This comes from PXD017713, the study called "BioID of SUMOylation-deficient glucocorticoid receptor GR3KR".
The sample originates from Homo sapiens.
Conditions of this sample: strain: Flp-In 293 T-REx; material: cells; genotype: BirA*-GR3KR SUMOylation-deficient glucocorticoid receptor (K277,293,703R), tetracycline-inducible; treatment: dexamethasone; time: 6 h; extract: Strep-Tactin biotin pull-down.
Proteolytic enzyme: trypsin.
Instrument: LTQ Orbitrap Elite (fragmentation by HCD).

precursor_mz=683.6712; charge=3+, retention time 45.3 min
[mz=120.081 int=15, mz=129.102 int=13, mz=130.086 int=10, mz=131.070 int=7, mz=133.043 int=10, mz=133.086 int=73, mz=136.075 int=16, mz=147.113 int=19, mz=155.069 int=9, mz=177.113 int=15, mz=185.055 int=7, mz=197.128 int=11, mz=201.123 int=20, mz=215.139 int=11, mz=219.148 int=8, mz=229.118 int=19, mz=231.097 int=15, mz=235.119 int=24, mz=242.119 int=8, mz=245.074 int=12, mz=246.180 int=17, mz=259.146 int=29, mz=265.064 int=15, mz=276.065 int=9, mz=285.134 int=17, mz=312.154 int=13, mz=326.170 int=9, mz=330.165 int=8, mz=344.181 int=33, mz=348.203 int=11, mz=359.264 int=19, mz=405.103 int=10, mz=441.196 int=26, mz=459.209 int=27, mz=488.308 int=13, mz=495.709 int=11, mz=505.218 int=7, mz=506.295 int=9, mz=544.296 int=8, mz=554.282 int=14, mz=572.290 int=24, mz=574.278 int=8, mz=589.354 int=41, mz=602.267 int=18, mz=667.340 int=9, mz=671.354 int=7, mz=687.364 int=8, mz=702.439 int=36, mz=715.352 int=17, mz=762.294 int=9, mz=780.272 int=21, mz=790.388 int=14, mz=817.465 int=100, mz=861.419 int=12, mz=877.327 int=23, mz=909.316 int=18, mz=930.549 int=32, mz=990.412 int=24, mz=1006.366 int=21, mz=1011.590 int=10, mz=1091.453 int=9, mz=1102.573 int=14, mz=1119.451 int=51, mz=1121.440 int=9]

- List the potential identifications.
  IPHFGYC[Carbamidomethyl]DEIDLTELVK (almost certain)

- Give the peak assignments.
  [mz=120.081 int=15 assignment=Imm-F, mz=129.102 int=13 assignment=y1-H2O, mz=130.086 int=10 assignment=y1-NH3, mz=131.070 int=7 assignment=unassigned, mz=133.043 int=10 assignment=Imm-C(cam), mz=133.086 int=73 assignment=unassigned, mz=136.075 int=16 assignment=Imm-Y, mz=147.113 int=19 assignment=y1, mz=155.069 int=9 assignment=unassigned, mz=177.113 int=15 assignment=unassigned, mz=185.055 int=7 assignment=unassigned, mz=197.128 int=11 assignment=unassigned, mz=201.123 int=20 assignment=unassigned, mz=215.139 int=11 assignment=unassigned, mz=219.148 int=8 assignment=unassigned, mz=229.118 int=19 assignment=unassigned, mz=231.097 int=15 assignment=unassigned, mz=235.119 int=24 assignment=unassigned, mz=242.119 int=8 assignment=unassigned, mz=245.074 int=12 assignment=unassigned, mz=246.180 int=17 assignment=y2, mz=259.146 int=29 assignment=unassigned, mz=265.064 int=15 assignment=unassigned, mz=276.065 int=9 assignment=unassigned, mz=285.134 int=17 assignment=unassigned, mz=312.154 int=13 assignment=int. DLT-H2O, mz=326.170 int=9 assignment=int. LTE-H2O, mz=330.165 int=8 assignment=int. DLT, mz=344.181 int=33 assignment=int. LTE, mz=348.203 int=11 assignment=b3, mz=359.264 int=19 assignment=y3, mz=405.103 int=10 assignment=int. C[Carbamidomethyl]DE, mz=441.196 int=26 assignment=unassigned, mz=459.209 int=27 assignment=int. DLTE, mz=488.308 int=13 assignment=y4, mz=495.709 int=11 assignment=b8^2+, mz=505.218 int=7 assignment=int. HFGY, mz=506.295 int=9 assignment=unassigned, mz=544.296 int=8 assignment=unassigned, mz=554.282 int=14 assignment=unassigned, mz=572.290 int=24 assignment=unassigned, mz=574.278 int=8 assignment=unassigned, mz=589.354 int=41 assignment=y5, mz=602.267 int=18 assignment=int. PHFGY, mz=667.340 int=9 assignment=unassigned, mz=671.354 int=7 assignment=unassigned, mz=687.364 int=8 assignment=a6, mz=702.439 int=36 assignment=y6, mz=715.352 int=17 assignment=b6, mz=762.294 int=9 assignment=unassigned, mz=780.272 int=21 assignment=unassigned, mz=790.388 int=14 assignment=unassigned, mz=817.465 int=100 assignment=y7, mz=861.419 int=12 assignment=unassigned, mz=877.327 int=23 assignment=unassigned, mz=909.316 int=18 assignment=unassigned, mz=930.549 int=32 assignment=y8, mz=990.412 int=24 assignment=b8, mz=1006.366 int=21 assignment=unassigned, mz=1011.590 int=10 assignment=unassigned, mz=1091.453 int=9 assignment=a9, mz=1102.573 int=14 assignment=unassigned, mz=1119.451 int=51 assignment=b9, mz=1121.440 int=9 assignment=unassigned]

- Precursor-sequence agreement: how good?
  Error in ppm: -0.3 (calculated m/z 683.6714).

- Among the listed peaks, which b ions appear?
  b3, b6, b8 and b9.

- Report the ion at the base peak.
  m/z 817.465 represents y7, namely the last 7 residues (DLTELVK), charge 1+.